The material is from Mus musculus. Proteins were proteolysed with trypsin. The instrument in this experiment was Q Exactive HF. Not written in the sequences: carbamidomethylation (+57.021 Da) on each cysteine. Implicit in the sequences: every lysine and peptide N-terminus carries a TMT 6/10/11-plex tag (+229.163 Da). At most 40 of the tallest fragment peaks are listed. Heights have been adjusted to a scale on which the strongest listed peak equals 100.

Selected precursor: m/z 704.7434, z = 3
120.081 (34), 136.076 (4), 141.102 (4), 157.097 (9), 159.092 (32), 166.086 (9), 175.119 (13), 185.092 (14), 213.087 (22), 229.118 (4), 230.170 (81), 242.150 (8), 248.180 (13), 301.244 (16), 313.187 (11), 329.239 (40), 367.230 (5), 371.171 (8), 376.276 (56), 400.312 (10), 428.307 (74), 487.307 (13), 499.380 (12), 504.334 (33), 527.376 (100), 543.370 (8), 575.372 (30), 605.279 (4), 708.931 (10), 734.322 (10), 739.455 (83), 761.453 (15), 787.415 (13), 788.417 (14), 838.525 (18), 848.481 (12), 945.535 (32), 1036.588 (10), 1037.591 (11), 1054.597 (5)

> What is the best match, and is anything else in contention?
VVVPDVESLPSWAQK
ID confidence: 99%

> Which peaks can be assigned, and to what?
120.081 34 ?
136.076 4 ?
141.102 4 ?
157.097 9 internal PS-CO
159.092 32 imm W
166.086 9 ?
175.119 13 ?
185.092 14 internal PS
213.087 22 internal PD
229.118 4 internal VE
230.170 81 tag ion
242.150 8 ?
248.180 13 ?
301.244 16 a1+
313.187 11 ?
329.239 40 b1+
367.230 5 ?
371.171 8 internal PSW
376.276 56 y1+
400.312 10 a2+
428.307 74 b2+
487.307 13 y2-NH3+
499.380 12 a3+
504.334 33 y2+
527.376 100 b3+
543.370 8 ?
575.372 30 y3+
605.279 4 ?
708.931 10 ?
734.322 10 ?
739.455 83 b5+
761.453 15 y4+
787.415 13 ?
788.417 14 ?
838.525 18 b6+
848.481 12 y5+
945.535 32 y6+
1036.588 10 b8-H2O+
1037.591 11 b8-H2O+ M+1
1054.597 5 b8+

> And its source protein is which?
Long-chain-fatty-acid--CoA ligase 1 (Acsl1, P41216), residues 601 to 615.